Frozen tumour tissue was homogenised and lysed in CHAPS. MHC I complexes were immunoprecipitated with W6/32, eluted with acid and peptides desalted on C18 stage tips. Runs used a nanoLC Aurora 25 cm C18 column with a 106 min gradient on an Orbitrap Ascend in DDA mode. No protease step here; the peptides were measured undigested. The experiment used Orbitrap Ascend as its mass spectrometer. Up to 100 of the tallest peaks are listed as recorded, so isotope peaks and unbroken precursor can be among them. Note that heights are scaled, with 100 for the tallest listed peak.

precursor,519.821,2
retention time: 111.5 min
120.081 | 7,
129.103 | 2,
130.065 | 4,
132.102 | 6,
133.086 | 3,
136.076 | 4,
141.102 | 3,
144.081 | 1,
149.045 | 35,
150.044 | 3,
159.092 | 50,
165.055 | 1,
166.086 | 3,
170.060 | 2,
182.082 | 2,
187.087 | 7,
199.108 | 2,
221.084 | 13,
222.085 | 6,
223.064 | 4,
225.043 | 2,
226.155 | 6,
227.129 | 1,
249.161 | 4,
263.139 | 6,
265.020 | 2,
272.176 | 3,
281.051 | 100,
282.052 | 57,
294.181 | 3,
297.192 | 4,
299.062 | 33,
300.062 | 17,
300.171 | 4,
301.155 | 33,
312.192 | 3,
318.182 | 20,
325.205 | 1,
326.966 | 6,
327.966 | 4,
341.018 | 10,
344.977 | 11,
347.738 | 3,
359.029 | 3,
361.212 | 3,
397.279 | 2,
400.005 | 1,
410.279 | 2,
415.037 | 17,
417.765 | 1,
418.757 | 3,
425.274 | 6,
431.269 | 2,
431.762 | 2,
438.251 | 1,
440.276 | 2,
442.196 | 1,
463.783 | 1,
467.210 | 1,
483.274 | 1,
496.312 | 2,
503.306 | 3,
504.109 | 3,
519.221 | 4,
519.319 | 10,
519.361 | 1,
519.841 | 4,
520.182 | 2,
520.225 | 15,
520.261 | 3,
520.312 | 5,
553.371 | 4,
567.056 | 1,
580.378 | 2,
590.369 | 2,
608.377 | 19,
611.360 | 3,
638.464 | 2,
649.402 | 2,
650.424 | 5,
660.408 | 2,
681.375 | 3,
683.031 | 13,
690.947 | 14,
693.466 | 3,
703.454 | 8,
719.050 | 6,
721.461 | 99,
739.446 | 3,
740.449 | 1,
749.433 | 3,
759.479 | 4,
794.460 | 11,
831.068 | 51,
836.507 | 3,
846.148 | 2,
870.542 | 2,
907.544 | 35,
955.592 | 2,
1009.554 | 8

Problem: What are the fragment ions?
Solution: 132.102 y1+; 141.102 a2+; 159.092 imm W; 294.181 int(PTL-H2O); 297.192 b3+; 300.171 y2-H2O+; 312.192 int(PTL); 318.182 y2+; 425.274 int(PTLL); 431.269 y3+; 580.378 a6+; 590.369 b6-H2O+; 608.377 b6+; 611.360 int(PTLLW); 650.424 int(PKPTLL); 693.466 a7+; 703.454 b7-H2O+; 721.461 b7+; 870.542 y7+; 907.544 b8+

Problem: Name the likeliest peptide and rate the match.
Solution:
1. APKPTLLWL: near certain

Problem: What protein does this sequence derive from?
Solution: E3 ubiquitin-protein ligase RNF213 (RNF213, Q63HN8), residues 3341 to 3349.

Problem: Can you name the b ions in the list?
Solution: b3, b6, b7 and b8.

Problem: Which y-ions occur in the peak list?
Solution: y1, y2, y3 and y7.